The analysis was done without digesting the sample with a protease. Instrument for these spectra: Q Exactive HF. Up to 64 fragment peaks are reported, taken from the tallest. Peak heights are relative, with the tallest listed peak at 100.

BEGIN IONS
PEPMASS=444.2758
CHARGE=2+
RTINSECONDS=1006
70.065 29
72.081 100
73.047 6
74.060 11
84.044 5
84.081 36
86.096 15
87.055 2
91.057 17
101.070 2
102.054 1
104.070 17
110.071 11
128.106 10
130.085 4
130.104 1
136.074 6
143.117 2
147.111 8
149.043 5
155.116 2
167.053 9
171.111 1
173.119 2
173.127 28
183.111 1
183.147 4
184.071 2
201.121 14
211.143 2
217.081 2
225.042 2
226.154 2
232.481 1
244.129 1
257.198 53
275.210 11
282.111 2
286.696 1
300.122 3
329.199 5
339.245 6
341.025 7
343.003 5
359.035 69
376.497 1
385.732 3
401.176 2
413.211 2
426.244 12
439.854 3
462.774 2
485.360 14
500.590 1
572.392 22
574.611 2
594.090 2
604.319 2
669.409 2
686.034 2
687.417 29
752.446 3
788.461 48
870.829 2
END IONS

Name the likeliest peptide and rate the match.
VTDSPIKK - confident, 99%

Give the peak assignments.
imm(P)	70.065
imm(V)	72.081
imm(T)	74.060
imm(K-NH3)	84.081
imm(L/I)	86.096
y1-NH3	130.085
y1	147.111
a2	173.127
b2-H2O	183.111
b2	201.121
int PI	211.143
int TD	217.081
y2-H2O	257.198
y2	275.210
int DSP-H2O	282.111
y5++	286.696
int DSP	300.122
int PIK	339.245
y7-H2O++	385.732
int TDSP	401.176
int DSPI	413.211
y4	485.360
y5	572.392
y6-H2O	669.409
y6	687.417
y7	788.461

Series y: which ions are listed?
y1, y2, y4, y5, y6 and y7.

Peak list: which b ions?
b2.

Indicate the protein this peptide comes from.
Versican core protein (VCAN, P13611), residues 2222 to 2229.